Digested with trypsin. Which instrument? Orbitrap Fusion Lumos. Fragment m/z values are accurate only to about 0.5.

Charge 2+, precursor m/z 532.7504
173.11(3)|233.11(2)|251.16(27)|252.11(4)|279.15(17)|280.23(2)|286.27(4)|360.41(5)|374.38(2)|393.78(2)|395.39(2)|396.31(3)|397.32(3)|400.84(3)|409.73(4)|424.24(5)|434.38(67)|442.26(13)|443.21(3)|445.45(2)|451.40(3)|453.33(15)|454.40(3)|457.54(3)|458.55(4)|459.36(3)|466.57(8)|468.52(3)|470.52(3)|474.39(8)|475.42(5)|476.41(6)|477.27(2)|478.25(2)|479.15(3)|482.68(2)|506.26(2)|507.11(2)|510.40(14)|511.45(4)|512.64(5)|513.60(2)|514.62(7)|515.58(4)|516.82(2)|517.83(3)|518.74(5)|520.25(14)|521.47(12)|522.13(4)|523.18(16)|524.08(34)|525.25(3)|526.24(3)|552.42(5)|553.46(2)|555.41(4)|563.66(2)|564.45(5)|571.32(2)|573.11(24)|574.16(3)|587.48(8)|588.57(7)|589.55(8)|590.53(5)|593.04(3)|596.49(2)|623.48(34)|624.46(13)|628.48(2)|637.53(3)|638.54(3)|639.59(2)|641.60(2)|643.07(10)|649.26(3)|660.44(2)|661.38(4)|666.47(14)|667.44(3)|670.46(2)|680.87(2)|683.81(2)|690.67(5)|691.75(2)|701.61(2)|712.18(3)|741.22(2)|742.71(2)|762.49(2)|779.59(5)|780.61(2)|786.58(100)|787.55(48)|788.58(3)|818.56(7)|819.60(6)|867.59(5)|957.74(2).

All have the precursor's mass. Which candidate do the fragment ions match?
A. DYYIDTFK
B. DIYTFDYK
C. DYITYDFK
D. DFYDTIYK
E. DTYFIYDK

Choice A, DYYIDTFK. Series b and y, matched ions: 10 for A, 2 for B, 5 for C, 3 for D and 2 for E.

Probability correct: 90%
Annotation:
a2 251.16
b2 279.15
y3 395.39
b3-H2O 424.24
b3 442.26
b3 M+1 443.21
y7-H2O++ 466.57
y4 510.40
y4 M+1 511.45
precursor-H2O++ 524.08
b4 555.41
y5 623.48
y5 M+1 624.46
y6 786.58
y6 M+1 787.55